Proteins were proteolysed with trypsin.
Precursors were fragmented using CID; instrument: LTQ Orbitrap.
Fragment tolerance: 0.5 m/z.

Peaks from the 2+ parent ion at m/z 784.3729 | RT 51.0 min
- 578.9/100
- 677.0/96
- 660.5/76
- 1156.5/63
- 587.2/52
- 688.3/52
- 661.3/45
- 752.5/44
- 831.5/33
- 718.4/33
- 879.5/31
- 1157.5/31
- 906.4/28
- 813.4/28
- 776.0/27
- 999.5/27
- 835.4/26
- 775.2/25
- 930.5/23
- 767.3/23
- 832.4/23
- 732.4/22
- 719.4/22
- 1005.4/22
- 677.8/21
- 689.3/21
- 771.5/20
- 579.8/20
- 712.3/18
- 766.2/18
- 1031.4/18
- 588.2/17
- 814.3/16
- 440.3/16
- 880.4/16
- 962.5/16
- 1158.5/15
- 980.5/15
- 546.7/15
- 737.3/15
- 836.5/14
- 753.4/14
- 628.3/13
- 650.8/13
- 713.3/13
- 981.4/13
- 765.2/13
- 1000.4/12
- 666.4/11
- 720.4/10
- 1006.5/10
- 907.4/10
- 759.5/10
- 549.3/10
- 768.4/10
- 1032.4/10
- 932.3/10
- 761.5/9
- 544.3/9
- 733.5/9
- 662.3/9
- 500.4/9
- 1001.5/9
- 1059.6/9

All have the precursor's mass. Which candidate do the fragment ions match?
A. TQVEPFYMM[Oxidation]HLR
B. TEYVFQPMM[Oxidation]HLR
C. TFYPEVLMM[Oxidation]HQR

Choice C (TFYPEVLMM[Oxidation]HQR).

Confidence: good, 95%
What each peak is: y9++ 578.9 | y10++ 660.5 | y9+ 1156.5 | y4+ 587.2 | y6+ 831.5 | y5+ 718.4 | y9+ M+1 1157.5 | y7+ 930.5 | y4+ M+1 588.2 | y3+ 440.3 | b6+ 737.3 | y8+ 1059.6